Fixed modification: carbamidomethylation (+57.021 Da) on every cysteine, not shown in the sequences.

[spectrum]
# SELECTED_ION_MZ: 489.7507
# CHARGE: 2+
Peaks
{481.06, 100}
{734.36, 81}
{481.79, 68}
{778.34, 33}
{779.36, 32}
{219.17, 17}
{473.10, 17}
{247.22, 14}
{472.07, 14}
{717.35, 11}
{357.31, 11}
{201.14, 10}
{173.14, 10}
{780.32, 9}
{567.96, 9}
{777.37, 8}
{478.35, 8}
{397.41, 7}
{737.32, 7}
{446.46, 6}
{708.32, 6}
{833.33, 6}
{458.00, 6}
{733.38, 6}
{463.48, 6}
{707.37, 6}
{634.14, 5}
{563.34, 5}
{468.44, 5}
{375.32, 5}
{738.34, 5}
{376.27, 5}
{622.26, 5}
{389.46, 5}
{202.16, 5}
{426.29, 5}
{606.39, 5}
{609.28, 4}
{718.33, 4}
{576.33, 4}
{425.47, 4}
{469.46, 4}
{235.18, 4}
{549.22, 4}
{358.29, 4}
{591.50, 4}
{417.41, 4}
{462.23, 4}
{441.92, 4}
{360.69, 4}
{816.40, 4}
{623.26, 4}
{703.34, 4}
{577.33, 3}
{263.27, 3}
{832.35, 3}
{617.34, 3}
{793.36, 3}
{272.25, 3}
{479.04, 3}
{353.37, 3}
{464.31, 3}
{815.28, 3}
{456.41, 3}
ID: SLAMNSEVK
Estimated probability: 99%
Modified residues: none
Formula: C40H71N11O15S
Calculated monoisotopic mass: 977.4852 Da
Error: +1.7 ppm
Matched intensity: 29%
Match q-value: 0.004
Matched peaks:
ion	m/z
a2	173.14
b2	201.14
b3	272.25
y3-H2O	357.31
y3	375.32
y4	462.23
p-H2O++	481.06
y6	707.37
b7	733.38
y7	778.34
b8-NH3	815.28
b8	832.35

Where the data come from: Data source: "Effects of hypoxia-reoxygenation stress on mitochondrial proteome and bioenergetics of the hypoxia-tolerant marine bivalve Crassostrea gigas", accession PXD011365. The sample under study is from Magallana gigas. Sample details: material: gill mitochondria; extract: phosphoprotein-enriched mitochondrial proteins. Digest: trypsin. Fragments were measured at unit resolution, so match them within 0.5 m/z.